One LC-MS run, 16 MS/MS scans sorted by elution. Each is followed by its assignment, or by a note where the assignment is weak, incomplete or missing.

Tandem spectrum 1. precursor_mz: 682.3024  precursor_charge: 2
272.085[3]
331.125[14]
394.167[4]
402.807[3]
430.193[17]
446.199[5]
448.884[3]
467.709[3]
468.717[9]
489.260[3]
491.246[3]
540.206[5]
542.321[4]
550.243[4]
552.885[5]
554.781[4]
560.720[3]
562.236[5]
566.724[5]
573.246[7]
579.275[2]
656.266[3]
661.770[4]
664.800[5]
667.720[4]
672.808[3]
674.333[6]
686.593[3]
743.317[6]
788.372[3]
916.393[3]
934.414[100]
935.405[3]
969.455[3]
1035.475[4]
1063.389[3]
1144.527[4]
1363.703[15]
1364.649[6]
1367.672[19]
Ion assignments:
  934.414 y8
  430.193 b4
  331.125 b3
  743.317 b7
  467.709 y8++
  916.393 y8-H2O
Best match: SDQVPDTESETR
Reliability: possible

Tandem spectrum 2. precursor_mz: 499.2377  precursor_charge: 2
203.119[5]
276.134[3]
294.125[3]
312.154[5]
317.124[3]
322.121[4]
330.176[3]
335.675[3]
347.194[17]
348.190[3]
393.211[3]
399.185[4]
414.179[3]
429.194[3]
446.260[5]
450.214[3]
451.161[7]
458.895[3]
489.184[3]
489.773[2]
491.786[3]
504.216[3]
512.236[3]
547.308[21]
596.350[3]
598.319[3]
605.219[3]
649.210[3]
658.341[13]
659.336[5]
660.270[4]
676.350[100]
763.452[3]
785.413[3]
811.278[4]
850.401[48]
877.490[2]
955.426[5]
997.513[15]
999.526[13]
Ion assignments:
  676.350 y6
  547.308 y5
  347.194 y3
  658.341 y6-H2O
  451.161 b3
  446.260 y4
  322.121 b2
  294.125 a2
Best match: (carb)-FMETVAEK
Reliability: likely

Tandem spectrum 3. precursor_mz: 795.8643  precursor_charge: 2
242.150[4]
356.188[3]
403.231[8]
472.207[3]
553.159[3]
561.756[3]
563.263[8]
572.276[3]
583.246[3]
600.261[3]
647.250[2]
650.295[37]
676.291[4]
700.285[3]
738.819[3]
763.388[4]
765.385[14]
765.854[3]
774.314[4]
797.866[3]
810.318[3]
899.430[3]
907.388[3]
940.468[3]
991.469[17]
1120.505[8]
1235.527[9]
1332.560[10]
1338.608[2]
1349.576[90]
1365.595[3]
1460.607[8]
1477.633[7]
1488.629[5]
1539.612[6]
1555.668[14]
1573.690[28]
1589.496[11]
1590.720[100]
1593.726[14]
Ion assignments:
  1590.720 prec
  1349.576 y11
  650.295 y5
  991.469 y8
  1332.560 y11-NH3
  1235.527 y10
  1120.505 y9
  563.263 y4
  403.231 y3
  1460.607 y12-NH3
  1477.633 y12
  763.388 y6
  242.150 b2
  356.188 b3
  600.261 b5
  583.246 b5-NH3
Best match: LQNN(deam)ENNISC(cam)VER
Reliability: probable

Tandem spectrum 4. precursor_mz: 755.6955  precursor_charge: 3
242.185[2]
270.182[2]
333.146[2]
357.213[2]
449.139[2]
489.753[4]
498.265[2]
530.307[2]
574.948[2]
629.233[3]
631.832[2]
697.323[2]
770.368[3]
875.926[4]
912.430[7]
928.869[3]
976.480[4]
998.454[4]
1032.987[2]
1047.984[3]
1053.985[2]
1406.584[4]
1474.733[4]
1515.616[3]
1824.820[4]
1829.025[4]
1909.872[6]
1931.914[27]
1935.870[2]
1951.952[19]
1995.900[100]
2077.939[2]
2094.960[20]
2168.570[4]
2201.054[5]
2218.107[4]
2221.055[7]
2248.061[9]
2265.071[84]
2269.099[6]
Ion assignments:
  1995.900 y17
  2265.071 prec
  1931.914 y17-CH4SO
  2094.960 y18
  998.454 y17++
  1474.733 y12
  1047.984 y18++
  270.182 b2
  530.307 y5
  242.185 a2
  357.213 b3
  2077.939 y18-NH3
  631.832 y10++
Best match: (cam)-IVSSAM(ox)EPDREYHFGQAVR
Reliability: unlikely

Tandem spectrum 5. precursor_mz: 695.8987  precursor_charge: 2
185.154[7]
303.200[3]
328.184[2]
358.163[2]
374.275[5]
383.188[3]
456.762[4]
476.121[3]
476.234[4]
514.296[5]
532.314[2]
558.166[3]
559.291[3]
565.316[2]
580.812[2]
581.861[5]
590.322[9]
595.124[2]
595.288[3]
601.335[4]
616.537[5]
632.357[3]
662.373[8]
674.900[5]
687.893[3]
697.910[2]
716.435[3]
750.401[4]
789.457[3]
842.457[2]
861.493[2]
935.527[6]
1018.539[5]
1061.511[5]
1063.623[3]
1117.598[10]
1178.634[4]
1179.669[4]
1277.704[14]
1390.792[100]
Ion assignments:
  1390.792 prec
  1277.704 y10
  935.527 y7
  374.275 y3
  1178.634 y9
  1063.623 y8
  716.435 b6
  328.184 b3
  580.812 y9-H2O++
  532.314 y8++
Best match: LVDKFLE(cam)DVKK
Reliability: unlikely
Other possibilities: LVDKFLED(cam)VKK [unlikely]

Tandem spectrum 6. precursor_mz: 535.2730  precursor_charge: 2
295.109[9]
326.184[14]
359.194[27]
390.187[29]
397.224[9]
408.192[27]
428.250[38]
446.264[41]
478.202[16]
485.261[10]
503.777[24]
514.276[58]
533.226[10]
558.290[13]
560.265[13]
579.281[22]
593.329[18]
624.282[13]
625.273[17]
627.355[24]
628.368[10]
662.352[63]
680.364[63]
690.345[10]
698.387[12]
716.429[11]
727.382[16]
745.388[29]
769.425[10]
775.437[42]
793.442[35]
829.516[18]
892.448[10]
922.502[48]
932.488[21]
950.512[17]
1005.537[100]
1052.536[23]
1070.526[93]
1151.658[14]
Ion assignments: nothing assigned
Best match: unknown

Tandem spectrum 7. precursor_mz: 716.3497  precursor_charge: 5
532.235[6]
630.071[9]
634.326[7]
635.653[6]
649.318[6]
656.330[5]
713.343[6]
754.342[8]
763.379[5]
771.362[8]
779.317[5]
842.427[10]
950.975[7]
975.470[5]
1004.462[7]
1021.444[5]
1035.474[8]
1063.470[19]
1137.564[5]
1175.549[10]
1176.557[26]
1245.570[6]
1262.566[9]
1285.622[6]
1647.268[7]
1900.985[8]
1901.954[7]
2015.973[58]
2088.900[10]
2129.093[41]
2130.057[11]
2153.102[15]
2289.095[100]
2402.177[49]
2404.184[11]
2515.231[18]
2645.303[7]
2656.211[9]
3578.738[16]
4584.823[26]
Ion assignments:
  2289.095 y19
  2015.973 y17
  2402.177 y20
  2129.093 y18
  1176.557 b9
  1063.470 b8
  2515.231 y21
  1262.566 y10
  1035.474 a8
  771.362 b6
  754.342 b6-NH3
  1647.268 y27++
  634.326 y16+++
  1004.462 y8
  950.975 y16++
  532.235 b8++
  656.330 b5
Best match: (cam)-NLNEKDYELLC(cam)LDGTRKPVEEYANC(cam)HLAR
Reliability: unlikely

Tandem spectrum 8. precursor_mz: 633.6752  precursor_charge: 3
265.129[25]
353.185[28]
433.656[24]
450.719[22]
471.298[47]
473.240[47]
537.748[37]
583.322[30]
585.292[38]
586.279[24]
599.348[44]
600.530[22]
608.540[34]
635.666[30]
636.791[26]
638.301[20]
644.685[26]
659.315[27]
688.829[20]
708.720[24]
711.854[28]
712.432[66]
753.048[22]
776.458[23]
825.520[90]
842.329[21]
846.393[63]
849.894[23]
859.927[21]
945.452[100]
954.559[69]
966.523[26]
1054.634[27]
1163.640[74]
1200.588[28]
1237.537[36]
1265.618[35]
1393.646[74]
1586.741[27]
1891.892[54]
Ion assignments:
  945.452 b7
  825.520 y8
  954.559 y9
  712.432 y7
  846.393 b6
  473.240 b7++
  471.298 y5
  599.348 y6
  585.292 b9-H2O++
  537.748 b8++
Best match: VH(cam)QYFNVELIQPGAVK
Reliability: unlikely
Other possibilities: (cam)-VHQYFNVELIQPGAVK [unlikely]

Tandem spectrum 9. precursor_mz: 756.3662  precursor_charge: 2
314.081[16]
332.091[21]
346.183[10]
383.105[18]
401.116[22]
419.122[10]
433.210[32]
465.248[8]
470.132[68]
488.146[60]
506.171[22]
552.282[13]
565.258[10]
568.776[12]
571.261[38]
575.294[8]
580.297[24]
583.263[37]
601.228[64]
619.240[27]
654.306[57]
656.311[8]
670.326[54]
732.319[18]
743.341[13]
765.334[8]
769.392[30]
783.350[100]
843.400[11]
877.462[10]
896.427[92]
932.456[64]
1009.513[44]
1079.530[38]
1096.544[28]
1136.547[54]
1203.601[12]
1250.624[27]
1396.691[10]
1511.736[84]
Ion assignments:
  1511.736 prec
  932.456 y7
  670.326 y5
  1136.547 y9
  571.261 y4
  1079.530 y8
  433.210 b4
  769.392 y6
  743.341 b6
  568.776 y9++
  1396.691 y11
  465.248 int(FLGF)
Best match: DFLGFYVVDSH(cam)R
Reliability: possible
Other possibilities: DFLGFYVVD(cam)SHR [unlikely]

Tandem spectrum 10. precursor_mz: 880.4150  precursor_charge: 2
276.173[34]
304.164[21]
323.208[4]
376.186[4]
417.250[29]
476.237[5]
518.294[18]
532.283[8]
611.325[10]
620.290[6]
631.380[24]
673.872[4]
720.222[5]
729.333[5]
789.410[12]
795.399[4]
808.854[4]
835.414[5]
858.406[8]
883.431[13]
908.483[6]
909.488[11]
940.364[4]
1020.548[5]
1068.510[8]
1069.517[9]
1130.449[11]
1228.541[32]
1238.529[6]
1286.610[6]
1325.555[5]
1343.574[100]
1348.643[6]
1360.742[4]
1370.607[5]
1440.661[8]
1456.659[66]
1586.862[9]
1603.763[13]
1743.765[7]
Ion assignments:
  1343.574 b10
  1456.659 y11
  276.173 a2
  1228.541 y9
  417.250 b3
  631.380 y5
  304.164 b2
  518.294 y4
  1069.517 y8 isotope
  532.283 b4
  1068.510 y8
  908.483 y7
  1325.555 b10-H2O
  376.186 int(FLD)
Best match: (cam)-VFLDC(cam)C(cam)NYITELR
Reliability: likely

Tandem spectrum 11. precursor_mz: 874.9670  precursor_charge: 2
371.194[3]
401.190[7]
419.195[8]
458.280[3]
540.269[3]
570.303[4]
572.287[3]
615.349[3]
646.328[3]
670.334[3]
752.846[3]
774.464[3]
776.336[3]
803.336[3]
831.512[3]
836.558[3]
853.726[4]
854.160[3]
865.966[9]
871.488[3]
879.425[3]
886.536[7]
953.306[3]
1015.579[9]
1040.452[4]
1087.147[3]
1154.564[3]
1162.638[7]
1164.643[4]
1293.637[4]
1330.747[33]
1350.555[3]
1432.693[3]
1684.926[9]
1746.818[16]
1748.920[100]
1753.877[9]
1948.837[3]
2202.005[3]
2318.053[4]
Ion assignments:
  1748.920 prec
  1330.747 y12
  865.966 prec-H2O++
  1015.579 y9
  419.195 b4
  1162.638 y10
  886.536 y8
  401.190 b4-H2O
Best match: LGTM(ox)PAFEVSLQALQK
Reliability: probable

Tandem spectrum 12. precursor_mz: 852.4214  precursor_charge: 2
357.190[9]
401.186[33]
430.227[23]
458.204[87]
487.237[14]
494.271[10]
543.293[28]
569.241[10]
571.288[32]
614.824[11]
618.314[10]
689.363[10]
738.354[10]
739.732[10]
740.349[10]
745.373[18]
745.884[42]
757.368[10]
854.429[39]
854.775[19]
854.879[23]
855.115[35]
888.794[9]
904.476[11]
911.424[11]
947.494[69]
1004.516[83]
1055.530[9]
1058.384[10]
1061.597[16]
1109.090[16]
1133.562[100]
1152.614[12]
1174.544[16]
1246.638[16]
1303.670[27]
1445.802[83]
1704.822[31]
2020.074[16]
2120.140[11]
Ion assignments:
  1133.562 y10
  458.204 b4
  1004.516 y9
  947.494 y8
  401.186 b3
  571.288 b5
  543.293 a5
  1303.670 y12
  745.373 y13++
  1246.638 y11
  614.824 y11-H2O++
  494.271 y4
  357.190 int(WGI)
Best match: DVWGIEGPID(cam)AAFTR
Reliability: likely

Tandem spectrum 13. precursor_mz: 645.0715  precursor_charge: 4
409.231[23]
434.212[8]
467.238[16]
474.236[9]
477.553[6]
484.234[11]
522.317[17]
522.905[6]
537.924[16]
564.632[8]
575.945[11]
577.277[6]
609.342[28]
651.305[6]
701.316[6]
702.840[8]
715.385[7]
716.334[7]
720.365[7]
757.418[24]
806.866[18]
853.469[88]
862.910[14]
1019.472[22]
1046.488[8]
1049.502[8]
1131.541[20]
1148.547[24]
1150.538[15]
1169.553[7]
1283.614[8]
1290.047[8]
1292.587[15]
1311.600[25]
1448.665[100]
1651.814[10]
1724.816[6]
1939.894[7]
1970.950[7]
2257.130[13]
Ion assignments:
  1448.665 b11
  853.469 y7
  609.342 y5
  1311.600 b10
  1148.547 b9
  409.231 y3
  1019.472 b16-H2O++
  522.317 y4
  862.910 b13++
  2257.130 y18
  1283.614 a10
  716.334 b11-NH3++
  715.385 y11++
  577.277 int(YHYL)
  1724.816 b13
Best match: (+26)-FFTREPQDTYHYLPFSLPHR
Reliability: unlikely

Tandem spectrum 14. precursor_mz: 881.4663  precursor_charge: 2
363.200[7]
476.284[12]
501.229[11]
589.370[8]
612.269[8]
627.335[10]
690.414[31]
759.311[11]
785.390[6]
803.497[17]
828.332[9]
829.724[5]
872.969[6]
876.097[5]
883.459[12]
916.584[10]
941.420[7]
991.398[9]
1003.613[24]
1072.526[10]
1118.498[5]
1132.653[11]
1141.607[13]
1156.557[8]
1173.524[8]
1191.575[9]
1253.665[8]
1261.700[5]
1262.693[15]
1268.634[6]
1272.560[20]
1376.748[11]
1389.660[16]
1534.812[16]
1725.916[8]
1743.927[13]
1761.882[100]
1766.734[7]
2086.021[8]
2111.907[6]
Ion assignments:
  690.414 y6
  1003.613 y9
  803.497 y7
  1534.812 y14
  476.284 y4
  1376.748 y12
  1132.653 y10
  501.229 b5
  759.311 b7
  1072.526 b10
  916.584 y8
  828.332 b8-H2O
  589.370 y5
  612.269 b6-H2O
  941.420 b9-H2O
  363.200 y3
  1268.634 b12-H2O
  872.969 prec-NH3++
  1261.700 y11
Best match: (cam)-GLGTDEESILTLLTSR
Reliability: possible

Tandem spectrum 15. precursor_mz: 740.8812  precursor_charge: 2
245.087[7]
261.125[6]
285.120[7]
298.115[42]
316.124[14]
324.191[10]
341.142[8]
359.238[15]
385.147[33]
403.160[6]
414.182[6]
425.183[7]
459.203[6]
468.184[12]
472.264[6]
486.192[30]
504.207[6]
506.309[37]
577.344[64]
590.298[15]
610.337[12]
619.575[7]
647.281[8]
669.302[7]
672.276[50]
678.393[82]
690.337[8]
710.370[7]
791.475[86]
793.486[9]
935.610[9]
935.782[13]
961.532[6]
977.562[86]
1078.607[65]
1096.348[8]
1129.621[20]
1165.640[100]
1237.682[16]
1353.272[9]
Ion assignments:
  1165.640 y10
  977.562 y8
  791.475 y7
  678.393 y6
  1078.607 y9
  577.344 y5
  672.276 b7-H2O
  298.115 b4-H2O
  506.309 y4
  385.147 b5-H2O
  486.192 b6-H2O
  359.238 y3
  316.124 b4
  610.337 y11-NH3++
  245.087 b3
  504.207 b6
  403.160 b5
Best match: (carb)-GGSASTWLTAFALR
Reliability: probable

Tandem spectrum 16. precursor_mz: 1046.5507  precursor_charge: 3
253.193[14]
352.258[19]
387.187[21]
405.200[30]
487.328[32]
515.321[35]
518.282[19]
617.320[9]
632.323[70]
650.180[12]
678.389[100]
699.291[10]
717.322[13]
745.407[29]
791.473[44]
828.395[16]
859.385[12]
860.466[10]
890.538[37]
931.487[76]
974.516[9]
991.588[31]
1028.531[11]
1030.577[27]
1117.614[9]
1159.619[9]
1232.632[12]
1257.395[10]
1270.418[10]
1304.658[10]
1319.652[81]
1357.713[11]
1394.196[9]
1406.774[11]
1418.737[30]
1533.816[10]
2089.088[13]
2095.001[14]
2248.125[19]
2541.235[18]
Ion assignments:
  678.389 b5
  1319.652 y11
  931.487 y7
  632.323 y5
  791.473 b6
  890.538 b7
  515.321 b4
  487.328 a4
  991.588 b8
  405.200 y3
  1418.737 y12
  745.407 y6
  1030.577 y8
  387.187 y3-H2O
  2248.125 y20
  518.282 y4
  352.258 b3
  253.193 b2
  1232.632 y10
  1406.774 b12
  1159.619 b10-H2O
Best match: (+26)-LLVYYIVTGEQTAELVSDSVWLNIEEK
Reliability: probable

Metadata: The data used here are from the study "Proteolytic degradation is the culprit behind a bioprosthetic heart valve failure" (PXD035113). Sample source (organism): Homo sapiens. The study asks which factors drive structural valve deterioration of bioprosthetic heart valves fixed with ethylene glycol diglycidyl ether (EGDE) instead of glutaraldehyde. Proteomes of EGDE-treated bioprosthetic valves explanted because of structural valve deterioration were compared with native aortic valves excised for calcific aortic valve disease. The proteins were cleaved with trypsin. The mass spectrometer used for acquisition was maXis.